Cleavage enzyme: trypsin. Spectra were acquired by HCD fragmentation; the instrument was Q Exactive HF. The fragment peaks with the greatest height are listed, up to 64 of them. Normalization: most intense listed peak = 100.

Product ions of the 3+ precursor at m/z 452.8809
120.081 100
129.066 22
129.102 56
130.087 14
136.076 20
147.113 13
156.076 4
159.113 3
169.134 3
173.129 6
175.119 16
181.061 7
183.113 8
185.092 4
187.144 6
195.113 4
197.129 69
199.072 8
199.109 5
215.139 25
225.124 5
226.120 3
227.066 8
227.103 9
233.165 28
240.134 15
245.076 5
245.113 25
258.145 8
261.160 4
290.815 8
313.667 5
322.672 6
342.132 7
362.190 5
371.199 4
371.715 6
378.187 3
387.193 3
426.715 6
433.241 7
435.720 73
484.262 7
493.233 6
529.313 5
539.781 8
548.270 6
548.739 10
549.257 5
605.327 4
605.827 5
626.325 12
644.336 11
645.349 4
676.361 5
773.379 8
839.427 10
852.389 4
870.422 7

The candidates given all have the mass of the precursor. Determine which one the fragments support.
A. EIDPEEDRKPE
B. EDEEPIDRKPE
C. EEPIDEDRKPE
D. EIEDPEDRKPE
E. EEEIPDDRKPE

Which one? D, EIEDPEDRKPE.

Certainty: 99%
Fragment matches: y7^2 435.720; a2 215.139; y2 245.113; y5-H2O 626.325; y5 644.336; y2-H2O 227.103; y6 773.379; int. EDP 342.132; y5^2 322.672; y8^2 493.233; y7-H2O^2 426.715; b2-H2O 225.124; y4 529.313; y5-H2O^2 313.667; y6^2 387.193; y6-H2O^2 378.187